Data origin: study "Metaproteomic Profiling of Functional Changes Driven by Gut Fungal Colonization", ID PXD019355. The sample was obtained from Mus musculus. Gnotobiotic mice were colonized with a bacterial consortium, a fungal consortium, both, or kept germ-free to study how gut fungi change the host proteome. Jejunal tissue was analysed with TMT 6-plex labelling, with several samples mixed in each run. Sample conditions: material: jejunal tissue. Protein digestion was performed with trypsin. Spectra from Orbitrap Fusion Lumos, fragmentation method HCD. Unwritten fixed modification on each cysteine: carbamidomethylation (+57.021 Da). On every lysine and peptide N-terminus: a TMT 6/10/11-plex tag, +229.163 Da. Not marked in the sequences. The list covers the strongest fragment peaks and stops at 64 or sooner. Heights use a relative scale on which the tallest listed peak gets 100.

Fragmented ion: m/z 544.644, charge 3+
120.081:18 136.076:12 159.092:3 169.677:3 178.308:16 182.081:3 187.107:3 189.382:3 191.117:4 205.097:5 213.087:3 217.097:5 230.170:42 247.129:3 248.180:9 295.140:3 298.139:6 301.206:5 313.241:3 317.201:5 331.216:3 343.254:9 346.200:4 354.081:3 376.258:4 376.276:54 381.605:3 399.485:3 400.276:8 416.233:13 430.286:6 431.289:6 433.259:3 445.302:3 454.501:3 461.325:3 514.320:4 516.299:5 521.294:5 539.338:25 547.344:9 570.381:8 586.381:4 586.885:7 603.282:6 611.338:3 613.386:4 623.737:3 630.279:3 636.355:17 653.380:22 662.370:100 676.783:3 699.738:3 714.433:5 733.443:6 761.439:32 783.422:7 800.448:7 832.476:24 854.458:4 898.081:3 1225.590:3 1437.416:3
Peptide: LGFDVAFNYK
P(correct): 0.99
Modified residues: only the fixed ones | Elemental formula: C73[13C]8H120N14[15N]2O19 | Calculated mass: 1630.9125 Da | Intensity explained: 66% | Bonds covered: 9 of 9 | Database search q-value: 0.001 | Order taken from the database: none
Annotation:
120.081 18 F immonium
136.076 12 Y immonium
159.092 3 unassigned
169.677 3 unassigned
178.308 16 unassigned
182.081 3 unassigned
187.107 3 unassigned
189.382 3 unassigned
191.117 4 unassigned
205.097 5 internal GF
213.087 3 unassigned
217.097 5 unassigned
230.170 42 whole tag
247.129 3 unassigned
248.180 9 unassigned
295.140 3 unassigned
298.139 6 unassigned
301.206 5 unassigned
313.241 3 unassigned
317.201 5 unassigned
331.216 3 unassigned
343.254 9 b1
346.200 4 unassigned
354.081 3 unassigned
376.258 4 unassigned
376.276 54 y1
381.605 3 unassigned
399.485 3 unassigned
400.276 8 b2
416.233 13 unassigned
430.286 6 unassigned
431.289 6 unassigned
433.259 3 unassigned
445.302 3 unassigned
454.501 3 unassigned
461.325 3 unassigned
514.320 4 unassigned
516.299 5 unassigned
521.294 5 unassigned
539.338 25 y2
547.344 9 b3
570.381 8 unassigned
586.381 4 unassigned
586.885 7 unassigned
603.282 6 unassigned
611.338 3 unassigned
613.386 4 unassigned
623.737 3 unassigned
630.279 3 unassigned
636.355 17 y3-NH3
653.380 22 y3
662.370 100 b4
676.783 3 unassigned
699.738 3 unassigned
714.433 5 unassigned
733.443 6 a5
761.439 32 b5
783.422 7 y4-NH3
800.448 7 y4
832.476 24 b6
854.458 4 y5-NH3
898.081 3 unassigned
1225.590 3 unassigned
1437.416 3 unassigned